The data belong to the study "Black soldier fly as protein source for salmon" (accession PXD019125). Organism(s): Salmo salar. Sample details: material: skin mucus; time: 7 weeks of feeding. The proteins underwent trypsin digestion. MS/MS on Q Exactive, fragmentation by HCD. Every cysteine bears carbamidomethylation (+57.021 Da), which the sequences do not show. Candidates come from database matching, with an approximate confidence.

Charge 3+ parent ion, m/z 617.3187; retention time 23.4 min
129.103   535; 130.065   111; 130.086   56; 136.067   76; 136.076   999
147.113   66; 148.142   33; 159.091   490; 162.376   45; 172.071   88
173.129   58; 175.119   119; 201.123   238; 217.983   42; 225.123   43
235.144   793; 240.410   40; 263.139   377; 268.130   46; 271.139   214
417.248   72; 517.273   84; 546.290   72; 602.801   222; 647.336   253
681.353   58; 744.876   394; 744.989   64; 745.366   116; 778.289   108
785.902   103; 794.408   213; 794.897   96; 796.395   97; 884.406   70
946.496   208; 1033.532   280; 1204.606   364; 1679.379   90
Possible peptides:
#1 VYVGNLGNSGNKTELER - 0.99
Molecular formula: C78H128N24O28; Share of listed intensity explained: 65%; Bonds covered: 9 of 16; Measured neutral mass: 1848.934 Da; Stretches of unproven order: V1-Y2, G4-L6, G7-N8, G10-K12, L15-E16
Assignments:
129.103   535 "?"; 130.065   111 "?"; 130.086   56 "?"; 136.067   76 "?"; 136.076   999 "imm(Y)"
147.113   66 "?"; 148.142   33 "?"; 159.091   490 "?"; 162.376   45 "?"; 172.071   88 "int. GN"
173.129   58 "?"; 175.119   119 "y1"; 201.123   238 "?"; 217.983   42 "?"; 225.123   43 "?"
235.144   793 "a2"; 240.410   40 "?"; 263.139   377 "b2"; 268.130   46 "?"; 271.139   214 "int. VGN"
417.248   72 "y3"; 517.273   84 "y9²⁺"; 546.290   72 "y4"; 602.801   222 "y11²⁺"; 647.336   253 "y5"
681.353   58 "?"; 744.876   394 "y14²⁺"; 744.989   64 "?"; 745.366   116 "?"; 778.289   108 "?"
785.902   103 "y15-NH3²⁺"; 794.408   213 "y15²⁺"; 794.897   96 "?"; 796.395   97 "?"; 884.406   70 "?"
946.496   208 "y8"; 1033.532   280 "y9"; 1204.606   364 "y11"; 1679.379   90 "?"